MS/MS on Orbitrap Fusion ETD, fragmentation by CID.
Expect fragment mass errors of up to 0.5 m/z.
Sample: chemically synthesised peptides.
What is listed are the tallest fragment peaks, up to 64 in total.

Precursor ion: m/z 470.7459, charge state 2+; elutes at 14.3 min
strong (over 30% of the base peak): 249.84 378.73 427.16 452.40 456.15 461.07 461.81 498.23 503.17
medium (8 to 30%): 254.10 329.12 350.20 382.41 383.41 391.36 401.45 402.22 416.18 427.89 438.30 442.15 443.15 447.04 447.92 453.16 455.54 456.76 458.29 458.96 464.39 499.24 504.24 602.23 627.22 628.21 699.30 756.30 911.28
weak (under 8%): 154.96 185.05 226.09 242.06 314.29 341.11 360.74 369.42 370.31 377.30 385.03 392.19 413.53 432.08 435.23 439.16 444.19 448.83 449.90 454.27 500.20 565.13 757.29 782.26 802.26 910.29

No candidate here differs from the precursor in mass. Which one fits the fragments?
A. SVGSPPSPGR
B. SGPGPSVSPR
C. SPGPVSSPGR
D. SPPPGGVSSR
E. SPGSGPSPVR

Result: C, SPGPVSSPGR. Ion types: b and y; matched: 5 for A, 5 for B, 12 for C, 5 for D and 9 for E.

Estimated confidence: 99%
Assigned peaks: 461.81 = precursor-H2O²⁺; 503.17 = y(5); 378.73 = y(8)²⁺; 427.16 = y(9)²⁺; 756.30 = y(8); 416.18 = y(4); 350.20 = y(7)²⁺; 699.30 = y(7); 329.12 = y(3); 438.30 = b(5); 602.23 = y(6); 504.24 = y(5) isotope; 757.29 = y(8) isotope; 185.05 = b(2); 439.16 = b(5) isotope; 242.06 = b(3)